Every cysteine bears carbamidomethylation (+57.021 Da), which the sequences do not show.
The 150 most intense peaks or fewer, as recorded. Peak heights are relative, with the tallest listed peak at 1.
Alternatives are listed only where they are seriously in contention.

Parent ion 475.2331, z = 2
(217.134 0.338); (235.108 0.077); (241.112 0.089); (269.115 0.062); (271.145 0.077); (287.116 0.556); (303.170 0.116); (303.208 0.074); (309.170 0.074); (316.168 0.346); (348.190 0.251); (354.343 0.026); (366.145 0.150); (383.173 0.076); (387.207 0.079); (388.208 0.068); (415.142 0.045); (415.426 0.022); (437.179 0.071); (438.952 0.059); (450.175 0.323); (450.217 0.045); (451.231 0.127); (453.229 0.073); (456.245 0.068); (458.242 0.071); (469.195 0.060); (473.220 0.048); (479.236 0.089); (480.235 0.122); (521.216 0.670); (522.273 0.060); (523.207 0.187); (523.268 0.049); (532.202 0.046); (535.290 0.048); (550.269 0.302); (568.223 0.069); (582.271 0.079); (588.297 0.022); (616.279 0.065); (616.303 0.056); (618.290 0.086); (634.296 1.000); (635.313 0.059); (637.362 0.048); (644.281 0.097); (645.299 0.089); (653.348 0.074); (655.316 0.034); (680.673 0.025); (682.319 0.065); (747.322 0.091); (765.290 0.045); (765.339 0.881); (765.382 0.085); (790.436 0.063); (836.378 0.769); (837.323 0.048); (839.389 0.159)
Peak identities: y2 287.116, y3 450.175, y4 521.216, y5 634.296, y6 765.339, y6++ 383.173, y7 836.378, b3 316.168, int(AY) 235.108, int(IAY) 348.190, int(AYM) 366.145, int(AMIA) 387.207
Ranking: {"IAMIAYMH": 0.99}
Modified residues: none | Formula: C43H68N10O10S2 | Precursor error: -4.7 ppm | Intensity explained: 57% | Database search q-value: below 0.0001 | Source protein: Cytochrome c2 (CCNA_03030, A0A0H3CC26) | Position in protein: 162-169 | Precursor neutral mass: 948.452 Da | Specificity: one end was not made by the enzyme | Residues whose order the peaks leave open: M7-H8

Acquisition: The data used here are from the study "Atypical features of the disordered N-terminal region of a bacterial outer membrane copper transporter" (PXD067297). The analysed material came from Caulobacter vibrioides NA1000. Experimental condition: strain: NA1000; medium: PYE. The protease here was trypsin. The experiment used timsTOF Pro as its mass spectrometer.